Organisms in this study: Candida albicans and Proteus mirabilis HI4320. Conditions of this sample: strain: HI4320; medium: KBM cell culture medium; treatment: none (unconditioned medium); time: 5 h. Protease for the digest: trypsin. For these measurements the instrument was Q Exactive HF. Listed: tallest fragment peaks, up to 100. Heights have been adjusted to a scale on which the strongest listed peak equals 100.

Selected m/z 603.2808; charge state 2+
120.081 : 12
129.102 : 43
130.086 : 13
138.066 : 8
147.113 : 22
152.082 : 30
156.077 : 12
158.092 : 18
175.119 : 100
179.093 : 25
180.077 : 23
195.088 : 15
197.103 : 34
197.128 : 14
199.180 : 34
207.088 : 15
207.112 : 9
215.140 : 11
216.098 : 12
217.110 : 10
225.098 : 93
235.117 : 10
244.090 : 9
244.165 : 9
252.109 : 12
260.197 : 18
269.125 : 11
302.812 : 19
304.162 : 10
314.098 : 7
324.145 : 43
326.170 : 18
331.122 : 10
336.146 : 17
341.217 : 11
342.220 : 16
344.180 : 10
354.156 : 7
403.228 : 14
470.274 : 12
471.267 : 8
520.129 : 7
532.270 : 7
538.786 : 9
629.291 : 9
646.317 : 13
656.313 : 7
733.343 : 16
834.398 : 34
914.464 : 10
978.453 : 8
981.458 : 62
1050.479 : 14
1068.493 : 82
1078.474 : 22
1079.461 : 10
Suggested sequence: HSFTSNEVER
Posterior probability: 99%
Modified residues: none
Molecular formula: C50H76N16O19
Calculated mass: 1204.5473 Da
Precursor error: -0.2 ppm
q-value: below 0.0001
Taxon: Proteus mirabilis
Interpreted peaks: F immonium = 120.081, y1-17 = 158.092, y1 = 175.119, a2 = 197.103, b2-18 = 207.088, internal NE-28 = 216.098, b2 = 225.098, internal NE = 244.090, y2 = 304.162, internal SNE = 331.122, b3-18 = 354.156, y3 = 403.228, y4 = 532.270, y5-17 = 629.291, y5 = 646.317, y6 = 733.343, y7 = 834.398, y8 = 981.458, y9-18 = 1050.479, y9 = 1068.493